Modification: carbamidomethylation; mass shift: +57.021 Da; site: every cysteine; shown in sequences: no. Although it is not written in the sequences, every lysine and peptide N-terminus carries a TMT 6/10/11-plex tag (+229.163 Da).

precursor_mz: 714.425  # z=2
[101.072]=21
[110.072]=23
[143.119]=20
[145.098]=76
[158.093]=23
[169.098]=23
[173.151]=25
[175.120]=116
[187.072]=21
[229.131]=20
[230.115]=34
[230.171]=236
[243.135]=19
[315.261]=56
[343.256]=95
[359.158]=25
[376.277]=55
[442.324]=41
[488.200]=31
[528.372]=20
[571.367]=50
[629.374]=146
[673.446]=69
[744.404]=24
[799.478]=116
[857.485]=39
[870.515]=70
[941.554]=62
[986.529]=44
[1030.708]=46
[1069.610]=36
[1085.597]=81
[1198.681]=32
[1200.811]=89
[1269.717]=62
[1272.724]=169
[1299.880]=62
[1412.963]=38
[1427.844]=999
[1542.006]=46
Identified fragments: 101.072 is imm Q | 158.093 is y1-NH3 | 175.120 is y1 | 229.131 is y2-NH3 | 230.171 is tag ion | 315.261 is a1 | 343.256 is b1 | 442.324 is b2 | 571.367 is b3 | 629.374 is y6 | 744.404 is y7 | 799.478 is b5 | 857.485 is y8 | 870.515 is b6 | 941.554 is b7 | 986.529 is y9 | 1069.610 is b8 | 1085.597 is y10 | 1427.844 is parent
Putative peptide: LVELDAAQLAR
Certainty: 0.50
Other contenders: IVELDAAQLAR - 0.50
I/L variants: identical fragment masses.
Observed mass: 1426.835 Da

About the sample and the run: Sample source (organism): Cupriavidus necator H16. Conditions of this sample: strain: H16; material: cells. enzyme=trypsin. Note that the instrument was Q Exactive. Fragment m/z values are singly charged equivalents where a charge could be assigned, and as recorded otherwise.